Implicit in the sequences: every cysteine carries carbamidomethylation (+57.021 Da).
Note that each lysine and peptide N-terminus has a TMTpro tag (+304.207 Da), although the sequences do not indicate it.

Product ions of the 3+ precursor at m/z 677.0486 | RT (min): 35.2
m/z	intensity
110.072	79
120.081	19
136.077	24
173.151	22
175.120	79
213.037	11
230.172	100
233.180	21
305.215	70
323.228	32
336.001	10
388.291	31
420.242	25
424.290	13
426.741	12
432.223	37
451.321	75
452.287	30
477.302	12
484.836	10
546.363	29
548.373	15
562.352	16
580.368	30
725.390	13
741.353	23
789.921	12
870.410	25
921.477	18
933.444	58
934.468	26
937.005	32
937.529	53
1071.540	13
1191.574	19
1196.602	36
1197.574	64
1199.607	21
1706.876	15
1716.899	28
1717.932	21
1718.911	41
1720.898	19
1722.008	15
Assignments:
451.32	y1 +K
580.37	y2 +E
452.29	b1 +F
741.35	b3 +CE
870.41	b4 +E
725.39	b6^2 +FK
789.92	b7^2 +E
562.35	y2-H2O
424.29	a1
120.08	F immonium
305.22	cleaved tag
Interpretation: FCEEFKEK
Posterior probability: 0.98
Modifications: only the fixed ones
Formula: C74[13C]21H148N14[15N]6O25S
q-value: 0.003
Organism: Mus musculus
Observed mass: 2028.124 Da

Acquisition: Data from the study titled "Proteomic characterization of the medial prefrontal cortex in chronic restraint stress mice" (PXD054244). Biological source: Mus musculus. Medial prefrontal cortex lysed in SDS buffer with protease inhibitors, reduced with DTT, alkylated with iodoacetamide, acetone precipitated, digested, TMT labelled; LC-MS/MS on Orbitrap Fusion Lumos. The proteins had been digested by trypsin. The peptides were measured on Orbitrap Fusion Lumos.